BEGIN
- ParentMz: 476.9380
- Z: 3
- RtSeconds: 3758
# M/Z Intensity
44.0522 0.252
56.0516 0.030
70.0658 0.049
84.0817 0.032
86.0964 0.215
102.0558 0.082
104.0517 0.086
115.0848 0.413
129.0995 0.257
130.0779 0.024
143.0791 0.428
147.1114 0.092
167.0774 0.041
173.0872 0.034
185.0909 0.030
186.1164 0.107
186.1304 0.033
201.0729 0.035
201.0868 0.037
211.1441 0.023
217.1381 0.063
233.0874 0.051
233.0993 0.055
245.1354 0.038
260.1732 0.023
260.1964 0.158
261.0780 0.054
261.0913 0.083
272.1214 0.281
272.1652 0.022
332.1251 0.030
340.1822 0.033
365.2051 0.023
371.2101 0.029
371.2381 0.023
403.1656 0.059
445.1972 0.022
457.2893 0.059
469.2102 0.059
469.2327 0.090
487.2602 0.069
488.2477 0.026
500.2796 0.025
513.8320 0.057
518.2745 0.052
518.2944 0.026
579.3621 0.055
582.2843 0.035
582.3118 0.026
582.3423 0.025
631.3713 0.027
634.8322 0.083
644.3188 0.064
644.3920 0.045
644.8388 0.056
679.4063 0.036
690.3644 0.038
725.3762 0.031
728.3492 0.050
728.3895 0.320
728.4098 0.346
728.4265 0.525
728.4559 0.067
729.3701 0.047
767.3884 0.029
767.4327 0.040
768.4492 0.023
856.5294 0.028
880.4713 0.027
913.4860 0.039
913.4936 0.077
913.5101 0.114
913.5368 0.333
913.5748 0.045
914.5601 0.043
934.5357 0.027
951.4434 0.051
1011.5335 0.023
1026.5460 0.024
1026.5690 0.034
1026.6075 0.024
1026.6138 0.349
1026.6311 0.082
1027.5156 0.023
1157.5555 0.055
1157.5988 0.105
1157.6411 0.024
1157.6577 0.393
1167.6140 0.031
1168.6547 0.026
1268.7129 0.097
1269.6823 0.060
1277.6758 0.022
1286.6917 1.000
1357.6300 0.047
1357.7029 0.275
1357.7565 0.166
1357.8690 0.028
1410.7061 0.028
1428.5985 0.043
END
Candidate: AAEMLGKPIEELK [almost certain]
Formula: C63H109N15O20S
Intensity explained: 63%
Bond coverage: 11 of 12
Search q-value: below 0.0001
Protein: Acetate kinase (ackA, A5VJ04)
Taxon: Limosilactobacillus reuteri
Order taken from the database: none
Labelled peaks:
70.0658 → imm P
84.0817 → imm K-NH3
86.0964 → imm L/I
102.0558 → imm E
104.0517 → imm M
115.0848 → a2+
129.0995 → y1-H2O+
143.0791 → b2+
147.1114 → y1+
186.1164 → y3-H2O++
201.0868 → AE internal
211.1441 → PI internal
217.1381 → ML-CO internal
233.0993 → EM-CO internal
245.1354 → ML internal
260.1964 → y2+
261.0913 → EM internal
272.1214 → b3+
332.1251 → AEM internal
340.1822 → PIE internal
371.2381 → y3-H2O+
403.1656 → b4+
457.2893 → y8++
469.2327 → PIEE internal
500.2796 → y4-H2O+
513.8320 → y9++
518.2745 → y4+
582.3118 → PIEEL internal
631.3713 → y5+
634.8322 → y11-H2O++
728.4265 → y6+
856.5294 → y7+
913.5368 → y8+
1026.6138 → y9+
1157.6577 → y10+
1268.7129 → y11-H2O+
1269.6823 → y11-NH3+
1286.6917 → y11+
1357.7565 → y12+

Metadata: Sample conditions: organism: Lactobacillus reuteri; strain: ATCC 23272; material: cell pellet; time: 60 h growth; medium: MRS broth, anaerobic. The proteins had been digested by trypsin. The experiment used TripleTOF 5600 as its mass spectrometer.